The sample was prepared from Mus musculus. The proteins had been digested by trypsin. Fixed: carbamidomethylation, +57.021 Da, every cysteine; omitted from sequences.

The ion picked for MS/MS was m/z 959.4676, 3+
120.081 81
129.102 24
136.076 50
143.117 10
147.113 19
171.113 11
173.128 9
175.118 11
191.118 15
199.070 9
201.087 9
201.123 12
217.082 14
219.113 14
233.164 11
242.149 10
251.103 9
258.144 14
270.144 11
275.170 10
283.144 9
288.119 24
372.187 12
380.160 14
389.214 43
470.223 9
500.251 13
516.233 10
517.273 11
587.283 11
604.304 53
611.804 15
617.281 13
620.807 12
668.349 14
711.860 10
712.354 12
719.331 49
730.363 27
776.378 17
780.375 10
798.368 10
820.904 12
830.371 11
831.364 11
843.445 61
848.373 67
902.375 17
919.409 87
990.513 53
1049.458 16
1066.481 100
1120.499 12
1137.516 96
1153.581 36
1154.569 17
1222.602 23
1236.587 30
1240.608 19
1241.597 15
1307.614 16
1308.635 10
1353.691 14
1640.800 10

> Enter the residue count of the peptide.
Peptide length = 25 residues.

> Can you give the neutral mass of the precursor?
Multiplying (m/z − 1.00728) by 3 gives a neutral mass of 2875.381 Da.

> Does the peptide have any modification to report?
The answer is no.

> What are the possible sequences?
KEEETLLFYSLSEAVAFAEDSQNQK, 0.99

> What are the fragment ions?
m/z 120.08: imm. F
m/z 129.10: y1-H2O+
m/z 136.08: imm. Y
m/z 143.12: int. AV-CO
m/z 147.11: y1+
m/z 171.11: int. AV
m/z 173.13: int. SL-CO
m/z 191.12: int. AF-CO
m/z 199.07: int. SE-H2O
m/z 201.09: int. EA
m/z 201.12: int. SL
m/z 217.08: int. SE
m/z 219.11: int. AF
m/z 242.15: int. AVA
m/z 251.10: int. YS
m/z 258.14: b2+
m/z 275.17: y2+
m/z 288.12: int. SEA
m/z 372.19: y3-NH3+
m/z 389.21: y3+
m/z 500.25: y4-NH3+
m/z 516.23: b4+
m/z 517.27: y4+
m/z 587.28: y5-NH3+
m/z 604.30: y5+
m/z 611.80: b10-H2O++
m/z 617.28: b5+
m/z 620.81: b10++
m/z 668.35: b11-H2O++
m/z 711.86: b12-H2O++
m/z 712.35: b6-H2O+
m/z 719.33: y6+
m/z 730.36: b6+
m/z 776.38: b13-H2O++
m/z 820.90: b14++
m/z 843.45: b7+
m/z 848.37: y7+
m/z 919.41: y8+
m/z 990.51: b8+
m/z 1049.46: y9-NH3+
m/z 1066.48: y9+
m/z 1120.50: y10-NH3+
m/z 1137.52: y10+
m/z 1153.58: b9+
m/z 1222.60: b10-H2O+
m/z 1236.59: y11+
m/z 1240.61: b10+
m/z 1307.61: y12+
m/z 1353.69: b11+
m/z 1640.80: b14+

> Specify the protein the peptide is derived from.
Sulfate transporter (Slc26a2, Q62273), residues 702 to 726.

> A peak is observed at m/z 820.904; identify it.
At m/z 820.904 the ion is b14++, which denotes the first 14 residues (KEEETLLFYSLSEA), charge 2+.